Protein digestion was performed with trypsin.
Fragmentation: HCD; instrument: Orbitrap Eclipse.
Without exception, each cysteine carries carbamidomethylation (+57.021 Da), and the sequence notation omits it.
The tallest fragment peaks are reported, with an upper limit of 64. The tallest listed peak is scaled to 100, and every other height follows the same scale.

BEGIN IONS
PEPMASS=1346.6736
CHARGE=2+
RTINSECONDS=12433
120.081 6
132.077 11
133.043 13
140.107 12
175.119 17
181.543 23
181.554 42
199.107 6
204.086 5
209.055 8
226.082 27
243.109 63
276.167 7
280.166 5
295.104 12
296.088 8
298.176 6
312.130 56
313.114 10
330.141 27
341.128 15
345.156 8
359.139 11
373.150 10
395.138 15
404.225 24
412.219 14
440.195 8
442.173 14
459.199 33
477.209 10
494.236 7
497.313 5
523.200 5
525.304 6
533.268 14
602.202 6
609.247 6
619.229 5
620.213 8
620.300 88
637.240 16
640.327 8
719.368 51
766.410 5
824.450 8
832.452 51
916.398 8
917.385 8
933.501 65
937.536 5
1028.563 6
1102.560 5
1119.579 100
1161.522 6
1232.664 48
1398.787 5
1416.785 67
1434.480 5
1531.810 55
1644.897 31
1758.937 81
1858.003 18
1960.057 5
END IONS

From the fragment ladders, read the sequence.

Precursor at m/z 1346.6736 and 2+, hence neutral mass 2691.333 Da.

Start at 19.018 (water plus a proton) and follow the y series from the C-terminus:
y1 175.119: +156.101 = R
y2 276.167: +101.048 = T
y3 404.225: +128.058 = Q
y4 533.268: +129.043 = E
y5 620.300: +87.032 = S
y6 719.368: +99.068 = V
y7 832.452: +113.084 = L/I
y8 933.501: +101.049 = T
y9 1119.579: +186.078 = W
y10 1232.664: +113.085 = L/I
y? 1416.785: +184.121 = maybe A + L/I; order not shown
y? 1531.810: +115.025 = D
y? 1644.897: +113.087 = L/I
y? 1758.937: +114.040 = N
y? 1858.003: +99.066 = V
Mass difference, last y ion to MH+: 834.34 = an unresolved gap

Starting from a proton (1.007), the b series reads from the N-terminus:
b2 243.109: +242.102 = maybe N + Q; order not shown
b3 330.141: +87.032 = S
b4 477.209: +147.068 = F
b5 637.240: +160.031 = C(+57.02)

The complement of y 1858.003 lies 198.10 from b 637.240: maybe P + T; order not shown

What the steps support is <242.102>SFC<198.10>VNLD<184.121>LWTLVSEQTR; they leave the rest open. L is written for L/I.

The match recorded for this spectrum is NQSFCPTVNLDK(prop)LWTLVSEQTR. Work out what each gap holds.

NQ weighs 242.102, for the gap of 242.102.
PT weighs 198.100, for the gap of 198.10.
K(prop) weighs 184.121, for the gap of 184.121.
Its calculated mass is 2691.333 Da, and the precursor gives 2691.333.

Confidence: 0.90
Explained peaks:
m/z 1119.58: y9
m/z 620.30: y5
m/z 1758.94: y14
m/z 1416.79: y11
m/z 933.50: y8
m/z 243.11: b2
m/z 312.13: b3-18
m/z 1531.81: y12
m/z 719.37: y6
m/z 832.45: y7
m/z 1232.66: y10
m/z 459.20: b4-18
m/z 1644.90: y13
m/z 330.14: b3
m/z 226.08: b2-17
m/z 404.23: y3
m/z 1858.00: y15
m/z 175.12: y1
m/z 637.24: b5
m/z 395.14: int(SFC)
m/z 341.13: int(CPT-18)
m/z 533.27: y4
m/z 412.22: int(PTVN)
m/z 133.04: immonium C(cam)
m/z 359.14: int(CPT)
m/z 477.21: b4
m/z 313.11: b3-17
m/z 917.39: b8-17
m/z 620.21: b5-17
m/z 916.40: b8-18
m/z 640.33: int(PTVNLD)
m/z 276.17: y2
m/z 120.08: immonium F
m/z 199.11: int(PT)
m/z 525.30: int(PTVNL)
m/z 1028.56: y17^2
m/z 298.18: int(PTV)
m/z 609.25: a5
m/z 766.41: y12^2
m/z 280.17: int(PTV-18)
m/z 1102.56: y9-17
m/z 619.23: b5-18
m/z 523.20: int(QSFC)